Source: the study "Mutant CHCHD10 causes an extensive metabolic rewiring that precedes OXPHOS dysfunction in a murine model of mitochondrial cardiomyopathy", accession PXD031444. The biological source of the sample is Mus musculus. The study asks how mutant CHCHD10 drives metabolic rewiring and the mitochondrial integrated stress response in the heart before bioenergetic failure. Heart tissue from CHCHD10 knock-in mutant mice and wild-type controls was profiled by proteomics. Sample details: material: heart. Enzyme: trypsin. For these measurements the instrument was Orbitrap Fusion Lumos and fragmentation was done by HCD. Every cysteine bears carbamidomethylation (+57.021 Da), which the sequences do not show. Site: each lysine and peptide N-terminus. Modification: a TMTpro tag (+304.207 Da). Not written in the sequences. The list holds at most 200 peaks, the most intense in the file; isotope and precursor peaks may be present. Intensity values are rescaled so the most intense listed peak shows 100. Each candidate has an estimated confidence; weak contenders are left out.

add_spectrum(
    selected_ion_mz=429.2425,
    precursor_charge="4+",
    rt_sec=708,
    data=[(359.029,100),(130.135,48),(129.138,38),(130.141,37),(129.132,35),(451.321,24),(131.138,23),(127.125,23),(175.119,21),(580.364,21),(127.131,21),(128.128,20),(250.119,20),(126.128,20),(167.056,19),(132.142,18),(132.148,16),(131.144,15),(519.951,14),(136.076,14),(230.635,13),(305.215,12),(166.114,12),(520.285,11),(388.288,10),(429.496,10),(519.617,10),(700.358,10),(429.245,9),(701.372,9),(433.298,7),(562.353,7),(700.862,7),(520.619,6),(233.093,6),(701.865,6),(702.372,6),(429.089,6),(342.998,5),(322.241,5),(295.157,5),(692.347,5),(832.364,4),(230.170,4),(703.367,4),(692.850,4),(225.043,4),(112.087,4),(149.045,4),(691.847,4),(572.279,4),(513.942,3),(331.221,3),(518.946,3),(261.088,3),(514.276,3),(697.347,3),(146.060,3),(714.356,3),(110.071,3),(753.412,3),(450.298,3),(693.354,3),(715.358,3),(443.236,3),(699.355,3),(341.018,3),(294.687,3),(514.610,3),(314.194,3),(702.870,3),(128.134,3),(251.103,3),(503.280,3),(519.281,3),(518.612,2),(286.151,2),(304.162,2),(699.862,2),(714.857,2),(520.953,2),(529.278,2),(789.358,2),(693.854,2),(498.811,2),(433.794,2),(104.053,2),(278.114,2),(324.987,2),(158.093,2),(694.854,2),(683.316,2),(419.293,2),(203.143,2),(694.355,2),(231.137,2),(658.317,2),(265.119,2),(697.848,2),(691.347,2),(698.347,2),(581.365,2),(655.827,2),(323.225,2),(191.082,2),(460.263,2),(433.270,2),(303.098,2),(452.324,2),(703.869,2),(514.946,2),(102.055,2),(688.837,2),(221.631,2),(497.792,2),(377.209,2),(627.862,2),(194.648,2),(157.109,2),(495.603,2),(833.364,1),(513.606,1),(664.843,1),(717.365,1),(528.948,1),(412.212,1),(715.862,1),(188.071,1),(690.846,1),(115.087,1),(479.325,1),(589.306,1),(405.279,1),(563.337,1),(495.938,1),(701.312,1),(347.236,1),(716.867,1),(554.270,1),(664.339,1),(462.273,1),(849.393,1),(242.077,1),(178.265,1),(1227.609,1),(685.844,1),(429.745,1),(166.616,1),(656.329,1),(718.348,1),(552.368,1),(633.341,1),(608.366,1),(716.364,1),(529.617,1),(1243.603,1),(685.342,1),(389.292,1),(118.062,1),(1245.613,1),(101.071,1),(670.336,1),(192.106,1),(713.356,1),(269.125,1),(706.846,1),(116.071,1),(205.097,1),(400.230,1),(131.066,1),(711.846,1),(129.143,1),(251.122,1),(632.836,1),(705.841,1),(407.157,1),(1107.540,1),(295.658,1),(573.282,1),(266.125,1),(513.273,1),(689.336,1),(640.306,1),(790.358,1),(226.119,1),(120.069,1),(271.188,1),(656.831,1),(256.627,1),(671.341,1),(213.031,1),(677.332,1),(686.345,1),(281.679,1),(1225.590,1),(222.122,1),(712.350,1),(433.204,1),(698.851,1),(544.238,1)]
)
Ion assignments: 175.119 (y1); 331.221 (y2); 166.114 (y2++); 460.263 (y3); 230.635 (y3++); 589.306 (y4); 295.157 (y4++); 718.348 (y5); 849.393 (y6); 433.270 (b1); 498.811 (b3++); 563.337 (b4++); 627.862 (b5++); 157.109 (y1-H2O); 158.093 (y1-NH3); 314.194 (y2-NH3); 443.236 (y3-NH3); 221.631 (y3-H2O++); 222.122 (y3-NH3++); 572.279 (y4-NH3); 286.151 (y4-H2O++); 832.364 (y6-NH3); 632.836 (y7-NH3++); 405.279 (a1); 429.245 (precursor++++); 101.071 (imm. Q); 102.055 (imm. E); 104.053 (imm. M); 112.087 (imm. R-NH3); 305.215 (tag ion); 126.128 (reporter ion); 127.125 (reporter ion); 127.131 (reporter ion); 128.128 (reporter ion); 128.134 (reporter ion); 129.132 (reporter ion); 129.138 (reporter ion); 129.143 (reporter ion); 130.135 (reporter ion); 130.141 (reporter ion); 131.138 (reporter ion); 131.144 (reporter ion); 132.142 (reporter ion); 132.148 (reporter ion); 166.616 (y2++ 13C); 231.137 (y3++ 13C); 295.658 (y4++ 13C); 429.496 (precursor++++ 13C); 429.745 (precursor++++ 13C2); 573.282 (y4-NH3 13C); 633.341 (y7-NH3++ 13C); 833.364 (y6-NH3 13C)
Plausible peptides:
1) QKMEEERR - 90%
Mods: only the fixed ones
Backbone bonds with an ion: 7 of 7
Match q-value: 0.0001
Organism: Mus musculus